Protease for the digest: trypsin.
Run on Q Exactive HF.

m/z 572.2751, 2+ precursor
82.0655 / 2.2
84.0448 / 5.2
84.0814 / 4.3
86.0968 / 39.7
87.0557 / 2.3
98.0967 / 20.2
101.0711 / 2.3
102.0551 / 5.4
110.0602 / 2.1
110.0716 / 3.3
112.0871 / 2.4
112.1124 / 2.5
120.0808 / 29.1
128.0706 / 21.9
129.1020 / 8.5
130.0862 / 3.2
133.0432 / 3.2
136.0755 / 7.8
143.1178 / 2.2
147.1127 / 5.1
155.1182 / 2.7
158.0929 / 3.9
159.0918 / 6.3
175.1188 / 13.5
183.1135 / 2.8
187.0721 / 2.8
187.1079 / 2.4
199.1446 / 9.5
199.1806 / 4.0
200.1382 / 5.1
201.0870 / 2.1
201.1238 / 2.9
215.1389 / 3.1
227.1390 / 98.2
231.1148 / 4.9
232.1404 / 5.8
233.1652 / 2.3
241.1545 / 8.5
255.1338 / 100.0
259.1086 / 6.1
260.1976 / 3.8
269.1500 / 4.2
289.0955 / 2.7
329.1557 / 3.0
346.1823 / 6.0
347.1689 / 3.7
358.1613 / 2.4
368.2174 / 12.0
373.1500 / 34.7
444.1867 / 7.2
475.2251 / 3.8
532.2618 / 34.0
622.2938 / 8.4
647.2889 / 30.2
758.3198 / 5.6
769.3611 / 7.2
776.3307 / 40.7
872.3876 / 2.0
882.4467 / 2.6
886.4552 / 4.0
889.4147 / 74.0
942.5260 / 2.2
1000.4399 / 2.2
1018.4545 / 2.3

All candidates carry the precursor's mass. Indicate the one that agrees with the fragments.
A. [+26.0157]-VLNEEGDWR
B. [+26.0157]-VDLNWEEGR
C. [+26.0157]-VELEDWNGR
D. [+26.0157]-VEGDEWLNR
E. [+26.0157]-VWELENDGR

[+26.0157]-VELEDWNGR, labeled C.

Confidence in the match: 85%
Fragment annotation: 255.1338 -> b2, 227.1390 -> a2, 889.4147 -> y7, 776.3307 -> y6, 86.0968 -> L/I immonium, 532.2618 -> y4, 647.2889 -> y5, 98.0967 -> a1, 175.1188 -> y1, 368.2174 -> b3, 159.0918 -> W immonium, 346.1823 -> y3, 232.1404 -> y2, 758.3198 -> y6-H2O, 102.0551 -> E immonium, 84.0448 -> E-H2O immonium, 158.0929 -> y1-NH3, 329.1557 -> y3-NH3, 358.1613 -> LED internal, 112.0871 -> R-NH3 immonium, 87.0557 -> N immonium, 1018.4545 -> y8, 1000.4399 -> y8-H2O, 872.3876 -> y7-NH3